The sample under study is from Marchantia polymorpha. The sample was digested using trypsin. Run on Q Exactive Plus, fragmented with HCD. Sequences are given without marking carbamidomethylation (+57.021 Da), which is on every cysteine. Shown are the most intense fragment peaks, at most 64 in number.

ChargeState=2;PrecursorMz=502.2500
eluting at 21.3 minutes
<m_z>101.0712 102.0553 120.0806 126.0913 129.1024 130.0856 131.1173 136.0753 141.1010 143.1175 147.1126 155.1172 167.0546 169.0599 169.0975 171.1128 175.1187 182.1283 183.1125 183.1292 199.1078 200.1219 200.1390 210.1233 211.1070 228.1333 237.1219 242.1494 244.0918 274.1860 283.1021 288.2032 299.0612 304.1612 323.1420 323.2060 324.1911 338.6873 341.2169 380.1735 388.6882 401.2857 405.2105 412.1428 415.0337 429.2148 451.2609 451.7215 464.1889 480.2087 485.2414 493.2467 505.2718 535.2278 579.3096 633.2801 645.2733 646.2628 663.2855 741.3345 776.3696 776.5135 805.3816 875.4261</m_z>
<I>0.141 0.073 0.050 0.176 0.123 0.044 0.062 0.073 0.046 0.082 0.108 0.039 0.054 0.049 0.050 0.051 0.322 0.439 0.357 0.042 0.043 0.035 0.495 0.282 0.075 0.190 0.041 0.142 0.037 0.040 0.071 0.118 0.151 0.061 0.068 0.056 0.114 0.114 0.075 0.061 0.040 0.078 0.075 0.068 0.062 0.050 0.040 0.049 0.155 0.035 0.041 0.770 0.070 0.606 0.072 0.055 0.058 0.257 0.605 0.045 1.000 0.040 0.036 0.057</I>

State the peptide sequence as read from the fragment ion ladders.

Precursor m/z = 502.2500, charge = 2+, neutral mass = 1002.485 Da.

y-ion ladder, read starting at the C-terminus, from H2O plus a proton (19.018):
y1 175.1187: +156.1009 = R
y2 304.1612: +129.0425 = E
y3 464.1889: +160.0277 = C(+57.02)
y4 535.2278: +71.0389 = A
y5 663.2855: +128.0577 = Q
y6 776.3696: +113.0841 = L/I
Gap from the last y ion to MH+: 227.12 = a gap consistent with A + R, or L/I + N, or Q + V

With a proton (1.007) as the starting point, the b ladder from the N-terminus reads:
b2 228.1333: +227.1260 = a gap consistent with A + R, or L/I + N, or Q + V
b3 341.2169: +113.0836 = L/I

Reading, N- to C-terminus: <227.1260>LQACER (unresolved stretches are given as masses). L = Leu or Ile.

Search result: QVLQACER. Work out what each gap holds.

227.1260: QV, 227.127 by calculation
The peptide's calculated mass is 1002.492 Da.

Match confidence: 0.90
Annotated peaks: 776.37 y6, 493.25 precursor-18^2, 535.23 y4, 663.29 y5, 200.14 a2, 175.12 y1, 210.12 b2-18, 646.26 y5-17, 228.13 b2, 464.19 y3, 242.15 int. LQ, 101.07 a1, 324.19 b3-17, 341.22 b3, 211.11 b2-17, 102.06 E immonium, 323.14 y5-18^2, 304.16 y2, 380.17 y6-17^2, 645.27 y5-18, 323.21 b3-18, 429.21 y7-18^2, 388.69 y6^2, 451.26 b4-18